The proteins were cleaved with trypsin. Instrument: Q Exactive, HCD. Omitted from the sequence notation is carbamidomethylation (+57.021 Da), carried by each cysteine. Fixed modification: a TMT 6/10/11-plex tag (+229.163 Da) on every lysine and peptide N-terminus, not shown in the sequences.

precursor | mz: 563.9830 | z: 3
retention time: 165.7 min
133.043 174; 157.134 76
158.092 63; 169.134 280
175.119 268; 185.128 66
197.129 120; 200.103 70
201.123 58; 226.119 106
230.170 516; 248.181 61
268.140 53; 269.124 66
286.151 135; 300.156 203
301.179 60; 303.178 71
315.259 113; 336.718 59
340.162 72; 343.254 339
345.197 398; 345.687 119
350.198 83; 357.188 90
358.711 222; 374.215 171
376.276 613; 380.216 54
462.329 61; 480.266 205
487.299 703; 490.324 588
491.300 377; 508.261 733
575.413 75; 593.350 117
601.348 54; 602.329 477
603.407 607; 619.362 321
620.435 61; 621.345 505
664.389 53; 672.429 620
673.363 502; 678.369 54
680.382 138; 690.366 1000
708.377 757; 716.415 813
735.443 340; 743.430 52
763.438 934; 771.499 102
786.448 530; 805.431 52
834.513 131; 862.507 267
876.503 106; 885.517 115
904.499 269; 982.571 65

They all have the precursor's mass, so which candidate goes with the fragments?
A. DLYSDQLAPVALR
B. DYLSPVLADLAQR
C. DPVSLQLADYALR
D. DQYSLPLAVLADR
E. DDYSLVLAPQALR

B = DYLSPVLADLAQR. A count of matched b and y ions gives 5 for A, 15 for B, 4 for C, 2 for D and 3 for E.

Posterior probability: 99%
Fragment annotation: 157.13 (internal LA-CO) | 158.09 (y1-NH3) | 169.13 (internal PV-CO) | 175.12 (y1) | 185.13 (internal LA) | 197.13 (internal PV) | 200.10 (internal AQ) | 201.12 (internal LS) | 230.17 (intact tag) | 286.15 (y2-NH3) | 300.16 (internal LAD) | 303.18 (y2) | 345.20 (b1) | 357.19 (y3-NH3) | 374.22 (y3) | 480.27 (a2) | 487.30 (y4) | 508.26 (b2) | 593.35 (a3) | 602.33 (y5) | 621.35 (b3) | 673.36 (y6) | 680.38 (a4) | 690.37 (b4-H2O) | 708.38 (b4) | 786.45 (y7) | 805.43 (b5) | 876.50 (a6) | 885.52 (y8) | 904.50 (b6) | 982.57 (y9)